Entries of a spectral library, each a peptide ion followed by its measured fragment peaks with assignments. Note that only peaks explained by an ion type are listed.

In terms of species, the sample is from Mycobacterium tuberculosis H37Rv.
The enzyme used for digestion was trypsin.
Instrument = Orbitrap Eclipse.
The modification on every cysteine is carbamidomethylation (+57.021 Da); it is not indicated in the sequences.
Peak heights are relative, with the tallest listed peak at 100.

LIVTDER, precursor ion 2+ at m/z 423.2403
158.092 18 y1-NH3+
175.119 59 y1+
199.180 43 a2+
287.136 13 y2-NH3+
304.162 100 y2+
520.237 18 y4+
619.307 50 y5+
732.380 11 y6+
Reliability: 99%

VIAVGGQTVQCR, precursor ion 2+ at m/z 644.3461
143.118 12 internal AV-CO
171.113 4 internal AV
175.119 4 y1+
185.128 2 internal IA
185.164 49 a2+
213.159 39 b2+
284.196 41 b3+
341.220 3 internal IAVG
444.209 4 y8-H2O++
463.210 12 y3+
502.753 4 y9++
562.275 11 y4+
663.325 14 y5+
791.382 10 y6+
848.404 26 y7+
887.407 3 y8-H2O+
888.401 5 y8-NH3+
905.426 100 y8+
1004.493 28 y9+
1075.530 62 y10+
Reliability: 99%